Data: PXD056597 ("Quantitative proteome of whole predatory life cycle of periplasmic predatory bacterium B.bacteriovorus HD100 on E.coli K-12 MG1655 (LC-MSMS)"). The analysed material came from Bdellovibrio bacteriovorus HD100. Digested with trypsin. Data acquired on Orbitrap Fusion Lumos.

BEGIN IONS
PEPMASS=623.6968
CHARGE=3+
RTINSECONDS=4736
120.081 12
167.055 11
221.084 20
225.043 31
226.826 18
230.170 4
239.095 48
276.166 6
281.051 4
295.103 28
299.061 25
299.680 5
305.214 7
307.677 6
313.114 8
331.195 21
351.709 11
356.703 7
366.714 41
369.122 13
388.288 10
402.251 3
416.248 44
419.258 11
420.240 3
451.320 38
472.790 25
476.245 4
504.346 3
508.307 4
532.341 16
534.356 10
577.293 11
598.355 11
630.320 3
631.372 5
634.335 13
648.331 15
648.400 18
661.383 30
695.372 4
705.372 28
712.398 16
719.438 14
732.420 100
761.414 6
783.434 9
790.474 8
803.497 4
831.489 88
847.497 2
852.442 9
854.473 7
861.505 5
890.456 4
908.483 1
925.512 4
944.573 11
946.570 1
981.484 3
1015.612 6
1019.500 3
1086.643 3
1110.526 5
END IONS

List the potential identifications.
* [+304.2071]-NIEAVLAAANM[+15.9949]K[+304.2071] - 0.99

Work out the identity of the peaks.
451.320 (y1), 598.355 (y2), 299.680 (y2(2+)), 712.398 (y3), 356.703 (y3(2+)), 783.434 (y4), 854.473 (y5), 925.512 (y6), 419.258 (b1), 532.341 (b2), 661.383 (b3), 732.420 (b4), 831.489 (b5), 944.573 (b6), 1015.612 (b7), 1086.643 (b8), 534.356 (y2-CH4SO), 648.400 (y3-CH4SO), 695.372 (y3-NH3), 719.438 (y4-CH4SO), 790.474 (y5-CH4SO), 861.505 (y6-CH4SO), 908.483 (y6-NH3), 504.346 (a2), 803.497 (a5), 305.214 (whole tag)
Further peaks fit a co-eluting peptide: [+304.2071]-DVDAFEELATAETR, 3+, precursor 624.32. Ions: 276.166 (y2), 476.245 (y4), 577.293 (y5), 634.335 (b3), 648.331 (y6), 705.372 (b4), 761.414 (y7), 852.442 (b5), 890.456 (y8), 981.484 (b6), 1019.500 (y9), 1110.526 (b7)